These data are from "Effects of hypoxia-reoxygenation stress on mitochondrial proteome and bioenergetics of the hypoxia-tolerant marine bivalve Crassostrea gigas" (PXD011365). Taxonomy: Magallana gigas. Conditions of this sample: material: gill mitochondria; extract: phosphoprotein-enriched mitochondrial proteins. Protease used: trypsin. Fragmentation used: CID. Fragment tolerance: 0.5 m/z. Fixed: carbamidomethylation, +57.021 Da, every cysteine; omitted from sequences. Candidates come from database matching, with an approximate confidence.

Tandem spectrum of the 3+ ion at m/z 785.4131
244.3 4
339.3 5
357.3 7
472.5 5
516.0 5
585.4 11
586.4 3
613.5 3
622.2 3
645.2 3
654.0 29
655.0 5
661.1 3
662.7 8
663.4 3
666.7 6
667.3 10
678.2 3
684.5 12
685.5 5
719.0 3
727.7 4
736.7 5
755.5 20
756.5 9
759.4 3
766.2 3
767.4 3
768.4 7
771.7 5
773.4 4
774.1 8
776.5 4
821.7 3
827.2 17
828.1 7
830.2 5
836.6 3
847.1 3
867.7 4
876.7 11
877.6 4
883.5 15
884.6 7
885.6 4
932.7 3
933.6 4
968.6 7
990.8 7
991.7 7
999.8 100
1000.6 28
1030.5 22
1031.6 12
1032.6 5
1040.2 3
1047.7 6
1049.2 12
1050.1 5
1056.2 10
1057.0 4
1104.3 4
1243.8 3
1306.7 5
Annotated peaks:
y2: 244.3
y4: 472.5
y9^2: 516.0
y5: 585.4
y5+i: 586.4
b12-H2O^2: 654.0
b12^2: 662.7
y6: 684.5
y6+i: 685.5
y7: 755.5
y7+i: 756.5
b15-H2O^2: 827.2
b16-H2O^2: 876.7
y8: 883.5
y8+i: 884.6
a9: 968.6
y18^2 or b18^2: 999.8
y9: 1030.5
y9+i: 1031.6
y19^2: 1049.2
b19^2: 1056.2
y11: 1243.8
Interpretation: EQVPLEKN[Deamidated]GDNVFQAVIDLPK
Certainty: strong
Molecular formula: C105H168N26O35 | Mass error: +0.4 ppm | Share of listed intensity explained: 60% | Cleavages seen: 9 of 20 | Observed mass: 2353.217 Da | Residues the ladder does not order: E1-Q2, V3-D10, N11-V12, D18-L19, P20-K21